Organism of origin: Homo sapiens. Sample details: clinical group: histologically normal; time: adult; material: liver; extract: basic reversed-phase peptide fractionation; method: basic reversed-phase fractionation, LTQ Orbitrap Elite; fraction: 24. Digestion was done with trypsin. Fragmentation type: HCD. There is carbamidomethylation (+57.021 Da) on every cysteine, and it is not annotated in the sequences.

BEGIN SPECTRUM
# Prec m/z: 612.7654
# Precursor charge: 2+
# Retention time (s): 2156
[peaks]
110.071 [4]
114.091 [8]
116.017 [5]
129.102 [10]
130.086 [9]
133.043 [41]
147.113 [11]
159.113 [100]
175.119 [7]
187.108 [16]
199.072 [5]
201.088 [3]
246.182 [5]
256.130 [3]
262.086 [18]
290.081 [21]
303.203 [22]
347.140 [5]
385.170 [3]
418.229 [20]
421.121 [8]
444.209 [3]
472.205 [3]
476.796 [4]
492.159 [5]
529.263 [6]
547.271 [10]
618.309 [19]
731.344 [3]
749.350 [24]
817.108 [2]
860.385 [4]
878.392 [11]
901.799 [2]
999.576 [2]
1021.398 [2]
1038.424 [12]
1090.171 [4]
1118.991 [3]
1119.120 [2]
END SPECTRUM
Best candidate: SVCEMAEN(deam)GVK
How sure: very strong
Modified residues: deamidation on N8
Precursor error: +0.0 ppm
Intensity explained: 86%
From protein: Perilipin-2 (PLIN2, Q99541)
Protein positions: 45-55
Observed mass: 1223.516 Da
Explained peaks:
159.113  a2
133.043  Imm-C(cam)
749.350  y7
303.203  y3
290.081  internal CE
418.229  y4
618.309  y6
262.086  internal CE-CO
187.108  b2
1038.424  y9
147.113  y1
878.392  y8
129.102  y1-H2O
547.271  y5
130.086  y1-NH3
421.121  internal CEM
529.263  y5-H2O
347.140  b3
492.159  internal CEMA
246.182  y2
860.385  y8-H2O
201.088  internal AE
731.344  y7-H2O
1021.398  y9-NH3